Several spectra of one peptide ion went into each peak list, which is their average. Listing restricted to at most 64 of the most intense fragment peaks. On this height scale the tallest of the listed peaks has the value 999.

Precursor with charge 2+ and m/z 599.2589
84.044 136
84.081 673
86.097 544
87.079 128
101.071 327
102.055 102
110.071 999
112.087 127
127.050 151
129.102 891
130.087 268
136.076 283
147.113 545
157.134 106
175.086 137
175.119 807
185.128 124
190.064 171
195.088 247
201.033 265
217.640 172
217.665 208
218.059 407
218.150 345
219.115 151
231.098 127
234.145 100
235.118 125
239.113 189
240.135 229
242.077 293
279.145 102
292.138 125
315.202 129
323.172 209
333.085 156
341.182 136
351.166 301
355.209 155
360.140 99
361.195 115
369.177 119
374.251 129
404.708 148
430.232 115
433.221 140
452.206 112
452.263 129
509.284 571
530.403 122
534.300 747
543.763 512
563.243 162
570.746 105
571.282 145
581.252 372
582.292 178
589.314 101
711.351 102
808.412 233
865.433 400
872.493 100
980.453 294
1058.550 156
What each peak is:
ion	m/z
y1	147.113
y2	218.150
y3	355.209
y4	452.263
y5	509.284
y6	711.351
y7	808.412
y7^2+	404.708
y8	865.433
y8^2+	433.221
y9	980.453
y10^2+	570.746
b2	218.059
b3	333.085
y1-H2O	129.102
y1-NH3	130.087
a2	190.064
int. GPH	292.138
K-NH3 immonium	84.081
H immonium	110.071
Putative IDs:
  GC[Carbamidomethyl]DGPW[Oxidation]GPHAK (0.98)
PTMs: carbamidomethylation on C2 and oxidation on W6
Molecular formula: C51H72N16O16S
Theoretical neutral mass: 1196.5033 Da
Explained intensity: 43%
Bonds covered: 10 of 10
Organism: Escherichia coli
Order taken from the database: none

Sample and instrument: Sampled organism(s): Escherichia coli. Method used for fragmentation: HCD.